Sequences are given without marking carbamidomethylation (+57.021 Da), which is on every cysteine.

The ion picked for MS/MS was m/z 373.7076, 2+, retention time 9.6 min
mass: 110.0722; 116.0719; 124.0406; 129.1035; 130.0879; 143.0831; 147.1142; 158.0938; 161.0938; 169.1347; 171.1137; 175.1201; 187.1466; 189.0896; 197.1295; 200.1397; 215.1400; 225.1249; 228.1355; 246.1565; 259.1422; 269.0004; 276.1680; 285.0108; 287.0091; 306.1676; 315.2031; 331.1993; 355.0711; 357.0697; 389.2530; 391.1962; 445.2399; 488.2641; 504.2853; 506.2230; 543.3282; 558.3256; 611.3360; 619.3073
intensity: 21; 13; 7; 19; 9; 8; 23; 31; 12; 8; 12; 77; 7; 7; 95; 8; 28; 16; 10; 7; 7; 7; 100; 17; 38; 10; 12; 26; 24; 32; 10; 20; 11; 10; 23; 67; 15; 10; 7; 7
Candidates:
- STINPSK - fairly confident
Modifications: none | Elemental formula: C31H55N9O12 | Calculated monoisotopic mass: 745.3970 Da | Precursor error: +4.9 ppm | Intensity explained: 13% | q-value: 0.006 | Protein: Nucleolar GTP-binding protein 2 (GNL2, Q13823) | Location: 10-16 | Neutral mass: 745.401 Da | Order taken from the database: S1-T2, P5-S6
Labelled peaks: y1-H2O = 129.1035 | y1-NH3 = 130.0879 | y1 = 147.1142 | a2 = 161.0938 | b2 = 189.0896 | y3 = 331.1993 | y4 = 445.2399 | y5 = 558.3256

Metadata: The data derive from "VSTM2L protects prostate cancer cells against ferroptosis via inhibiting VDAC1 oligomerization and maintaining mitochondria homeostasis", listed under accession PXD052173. The sample was prepared from Homo sapiens. Anti-Flag immunoprecipitation with protein A/G agarose from LNCaP lysates, SDS-PAGE, Coomassie staining, excision of differential bands, in-gel digestion; LC-MS/MS on Q Exactive HF. Experimental condition: strain: LNCaP; material: cells; health: prostate cancer; genotype: overexpression of Flag-VDAC1; treatment: anti-Flag pull-down of VDAC1; extract: anti-Flag immunoprecipitate, gel bands. The sample was digested using trypsin. MS/MS on Q Exactive HF, fragmentation by HCD.